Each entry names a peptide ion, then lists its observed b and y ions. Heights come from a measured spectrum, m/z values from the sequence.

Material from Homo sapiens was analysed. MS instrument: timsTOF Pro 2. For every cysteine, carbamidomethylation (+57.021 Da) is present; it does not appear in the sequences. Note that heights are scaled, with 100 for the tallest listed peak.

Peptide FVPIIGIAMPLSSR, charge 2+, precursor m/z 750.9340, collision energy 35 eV
247.144 65 b2
457.281 45 b4
559.320 55 y5
570.365 38 b5
627.386 46 b6
690.360 100 y6
740.471 41 b7
761.397 80 y7
874.482 92 y8
931.503 60 y9
942.548 56 b9
1044.587 11 y10
1157.671 21 y11
1254.724 47 y12

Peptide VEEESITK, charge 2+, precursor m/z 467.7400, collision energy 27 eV
229.118 16 b2
248.160 12 y2
358.161 5 b3
361.245 17 y3
448.277 9 y4
487.203 5 b4
574.235 9 b5
577.319 34 y5
687.320 10 b6
706.362 100 y6
835.404 76 y7

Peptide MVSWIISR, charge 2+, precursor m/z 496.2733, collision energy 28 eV
231.116 12 b2
262.151 7 y2
318.148 11 b3
375.235 14 y3
488.319 21 y4
617.312 7 b5
674.398 24 y5
730.396 3 b6
761.430 100 y6
817.428 2 b7
860.499 35 y7

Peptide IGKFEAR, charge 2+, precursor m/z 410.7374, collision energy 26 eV
246.156 17 y2
299.208 6 b3
375.199 11 y3
446.276 14 b4
522.267 68 y4
575.319 8 b5
646.356 3 b6
650.362 23 y5
707.383 100 y6